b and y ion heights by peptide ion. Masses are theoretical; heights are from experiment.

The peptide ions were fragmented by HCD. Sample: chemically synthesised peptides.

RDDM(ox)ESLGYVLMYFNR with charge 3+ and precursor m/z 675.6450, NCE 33
[175.119, 96] y1
[272.135, 17] b2
[289.162, 10] y2
[300.150, 100] y4++
[332.124, 8] b5++
[436.230, 26] y3
[599.294, 80] y4
[663.240, 16] b5
[730.334, 66] y5
[750.272, 11] b6
[843.418, 80] y6
[863.356, 18] b7
[920.378, 79] b8
[942.487, 20] y7
[1083.441, 36] b9
[1182.510, 24] b10

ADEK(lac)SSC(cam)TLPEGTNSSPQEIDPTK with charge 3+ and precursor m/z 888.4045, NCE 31
[147.113, 25] y1
[187.071, 12] b2
[248.160, 15] y2
[316.114, 5] b3
[345.213, 95] y3
[415.716, 3] y7++
[460.240, 38] y4
[464.243, 27] y8++
[507.759, 3] y9++
[516.230, 29] b4
[551.275, 4] y10++
[573.324, 12] y5
[603.262, 7] b5
[690.294, 11] b6
[702.367, 17] y6
[800.378, 47] y15++
[830.425, 20] y7
[856.921, 7] y16++
[927.478, 100] y8
[1014.510, 23] y9
[1045.945, 1] b19++
[1074.492, 7] y20++
[1101.542, 19] y10
[1160.000, 4] b21++
[1215.585, 6] y11
[1239.071, 1] y22++
[1259.050, 3] b23++
[1316.633, 1] y12
[1373.654, 6] y13
[1502.697, 7] y14
[1599.750, 5] y15

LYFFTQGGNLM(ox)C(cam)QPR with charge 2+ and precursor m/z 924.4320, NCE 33
[175.119, 38] y1
[272.172, 33] y2
[277.155, 100] b2
[400.230, 9] y3
[424.223, 34] b3
[467.715, 14] y7++
[588.766, 22] y10++
[934.423, 40] y7
[1048.466, 20] y9

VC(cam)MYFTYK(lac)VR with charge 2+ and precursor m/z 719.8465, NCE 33
[175.119, 100] y1
[637.367, 12] y4
[738.414, 33] y5
[885.483, 51] y6
[1048.546, 62] y7
[1179.587, 76] y8
[1264.574, 11] b9

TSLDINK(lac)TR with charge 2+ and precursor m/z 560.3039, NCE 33
[175.119, 100] y1
[189.087, 12] b2
[276.167, 5] y2
[302.171, 2] b3
[417.198, 6] b4
[476.283, 7] y3
[530.282, 5] b5
[590.326, 23] y4
[703.410, 18] y5
[818.437, 45] y6
[931.521, 19] y7
[1018.553, 4] y8